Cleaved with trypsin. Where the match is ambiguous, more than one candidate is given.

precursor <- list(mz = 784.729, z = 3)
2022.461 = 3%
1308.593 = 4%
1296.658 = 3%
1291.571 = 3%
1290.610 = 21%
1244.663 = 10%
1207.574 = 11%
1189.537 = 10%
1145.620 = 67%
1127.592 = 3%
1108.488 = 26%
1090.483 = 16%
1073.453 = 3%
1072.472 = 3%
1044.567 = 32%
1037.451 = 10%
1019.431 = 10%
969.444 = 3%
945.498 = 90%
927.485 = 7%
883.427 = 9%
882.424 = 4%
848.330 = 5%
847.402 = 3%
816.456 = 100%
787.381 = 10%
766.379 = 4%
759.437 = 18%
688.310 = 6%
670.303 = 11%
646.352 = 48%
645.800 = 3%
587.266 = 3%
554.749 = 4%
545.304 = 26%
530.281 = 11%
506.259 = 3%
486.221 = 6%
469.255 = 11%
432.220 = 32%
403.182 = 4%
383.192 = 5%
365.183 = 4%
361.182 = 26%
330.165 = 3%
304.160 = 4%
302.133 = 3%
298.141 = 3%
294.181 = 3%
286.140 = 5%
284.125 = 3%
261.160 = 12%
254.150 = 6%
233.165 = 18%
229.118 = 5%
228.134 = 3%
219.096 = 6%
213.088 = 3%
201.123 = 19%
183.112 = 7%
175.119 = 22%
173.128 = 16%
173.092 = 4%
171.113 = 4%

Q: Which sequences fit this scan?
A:
1. LFSGTGTGDSNAVTVEGLTLAGER	near certain

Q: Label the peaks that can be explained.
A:
171.113,int AV
173.128,int VT-CO
175.119,y(1)
183.112,int VT-H2O
201.123,int VT
229.118,int VE
233.165,a(2)
261.160,b(2)
286.140,int VEG
304.160,y(2)
330.165,int TVE
361.182,y(3)
432.220,y(4)
506.259,b(5)
545.304,y(5)
646.352,y(6)
759.437,y(7)
816.456,y(8)
927.485,y(9)-H2O
945.498,y(9)
1037.451,b(11)
1044.567,y(10)
1090.483,b(12)-H2O
1108.488,b(12)
1145.620,y(11)
1189.537,b(13)-H2O
1291.571,b(14)-NH3
1308.593,b(14)

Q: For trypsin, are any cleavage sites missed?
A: Zero missed sites.